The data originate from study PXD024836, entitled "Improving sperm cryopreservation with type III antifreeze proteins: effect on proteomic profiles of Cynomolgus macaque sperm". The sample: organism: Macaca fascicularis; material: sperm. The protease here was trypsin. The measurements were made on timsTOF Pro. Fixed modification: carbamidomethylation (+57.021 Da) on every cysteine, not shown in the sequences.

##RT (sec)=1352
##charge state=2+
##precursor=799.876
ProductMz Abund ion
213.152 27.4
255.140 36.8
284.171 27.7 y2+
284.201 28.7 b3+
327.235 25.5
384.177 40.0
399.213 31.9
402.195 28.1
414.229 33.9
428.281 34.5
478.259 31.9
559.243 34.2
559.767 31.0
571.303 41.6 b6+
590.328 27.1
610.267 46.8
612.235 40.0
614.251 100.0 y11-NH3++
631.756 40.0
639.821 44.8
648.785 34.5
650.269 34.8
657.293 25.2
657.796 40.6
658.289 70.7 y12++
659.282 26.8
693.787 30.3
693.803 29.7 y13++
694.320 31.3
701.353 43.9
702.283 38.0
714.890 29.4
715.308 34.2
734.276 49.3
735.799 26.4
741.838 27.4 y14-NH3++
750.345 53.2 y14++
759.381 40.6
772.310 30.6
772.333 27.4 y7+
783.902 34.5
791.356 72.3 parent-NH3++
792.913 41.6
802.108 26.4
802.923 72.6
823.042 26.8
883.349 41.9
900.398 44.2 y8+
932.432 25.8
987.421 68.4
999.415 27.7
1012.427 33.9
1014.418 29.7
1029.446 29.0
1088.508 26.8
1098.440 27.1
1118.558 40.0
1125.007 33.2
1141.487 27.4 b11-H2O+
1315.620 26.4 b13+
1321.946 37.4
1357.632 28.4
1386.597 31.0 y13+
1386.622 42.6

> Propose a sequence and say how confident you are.
1. VLAADTQQCGDGVHK (confidence 0.99)

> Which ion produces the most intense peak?
The peak at m/z 614.251 is assigned to y11-NH3++, which represents the last 11 residues (DTQQCGDGVHK), charge 2+ after loss of ammonia.

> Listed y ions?
y2, y7, y8, y12, y13 and y14.